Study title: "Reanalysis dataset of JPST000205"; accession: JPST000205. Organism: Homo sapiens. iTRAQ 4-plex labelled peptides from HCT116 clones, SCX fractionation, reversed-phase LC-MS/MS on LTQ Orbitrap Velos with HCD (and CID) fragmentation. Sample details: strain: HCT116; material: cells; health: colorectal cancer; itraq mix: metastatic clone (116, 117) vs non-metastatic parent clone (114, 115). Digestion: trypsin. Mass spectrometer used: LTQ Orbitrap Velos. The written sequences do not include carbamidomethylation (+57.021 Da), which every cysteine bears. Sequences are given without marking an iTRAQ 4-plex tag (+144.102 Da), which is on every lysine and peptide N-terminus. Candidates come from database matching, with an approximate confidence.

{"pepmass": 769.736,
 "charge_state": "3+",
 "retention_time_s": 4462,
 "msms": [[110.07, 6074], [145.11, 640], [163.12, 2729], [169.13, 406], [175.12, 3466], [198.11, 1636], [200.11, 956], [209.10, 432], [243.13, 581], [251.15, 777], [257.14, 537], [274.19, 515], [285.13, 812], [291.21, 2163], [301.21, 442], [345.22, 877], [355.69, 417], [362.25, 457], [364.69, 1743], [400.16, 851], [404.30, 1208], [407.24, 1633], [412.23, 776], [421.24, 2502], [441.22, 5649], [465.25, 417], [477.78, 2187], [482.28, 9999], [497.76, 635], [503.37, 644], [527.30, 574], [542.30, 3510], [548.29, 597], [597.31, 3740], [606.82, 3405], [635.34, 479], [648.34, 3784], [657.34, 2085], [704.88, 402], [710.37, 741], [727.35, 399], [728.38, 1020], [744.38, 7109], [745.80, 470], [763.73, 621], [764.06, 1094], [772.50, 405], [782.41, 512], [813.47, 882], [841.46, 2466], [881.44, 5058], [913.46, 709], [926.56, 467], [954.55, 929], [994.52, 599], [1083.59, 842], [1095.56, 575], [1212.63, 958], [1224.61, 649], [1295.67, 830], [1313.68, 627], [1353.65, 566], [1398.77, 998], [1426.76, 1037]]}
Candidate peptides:
1. RPENSLLEETLHFDHAVR: 99%
Calculated mass: 2306.1889 Da; Explained intensity: 87%; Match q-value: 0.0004; Protein: U3 small nucleolar ribonucleoprotein protein MPP10 (MPHOSPH10, O00566); Location: 395-412; Order not fixed by the main ion series: P2-E3, N4-S5
Annotation:
| m/z | ion |
|---|---|
| 110.07 | Imm-H |
| 145.11 | cleaved tag |
| 175.12 | y1 |
| 209.10 | internal HA |
| 243.13 | internal LE |
| 251.15 | internal LH |
| 257.14 | internal HF-CO |
| 274.19 | y2 |
| 285.13 | internal HF |
| 301.21 | b1 |
| 345.22 | y3 |
| 355.69 | b5-H2O²⁺ |
| 364.69 | b5²⁺ |
| 400.16 | internal HFD |
| 412.23 | b6-H2O²⁺ |
| 421.24 | b6²⁺ |
| 441.22 | y7²⁺ |
| 465.25 | y4-NH3 |
| 477.78 | b7²⁺ |
| 482.28 | y4 |
| 497.76 | y8²⁺ |
| 527.30 | b3 |
| 542.30 | b8²⁺ |
| 548.29 | y9²⁺ |
| 597.31 | y5 |
| 606.82 | b9²⁺ |
| 648.34 | b10-H2O²⁺ |
| 657.34 | b10²⁺ |
| 704.88 | b11-H2O²⁺ |
| 710.37 | b5-H2O |
| 727.35 | y6-NH3 |
| 728.38 | b5 |
| 744.38 | y6 |
| 763.73 | p-H2O³⁺ |
| 764.06 | p-NH3³⁺ |
| 782.41 | b12²⁺ |
| 813.47 | a6 |
| 841.46 | b6 |
| 881.44 | y7 |
| 913.46 | b14²⁺ |
| 926.56 | a7 |
| 954.55 | b7 |
| 994.52 | y8 |
| 1083.59 | b8 |
| 1095.56 | y9 |
| 1212.63 | b9 |
| 1224.61 | y10 |
| 1295.67 | b10-H2O |
| 1313.68 | b10 |
| 1353.65 | y11 |
| 1398.77 | a11 |
| 1426.76 | b11 |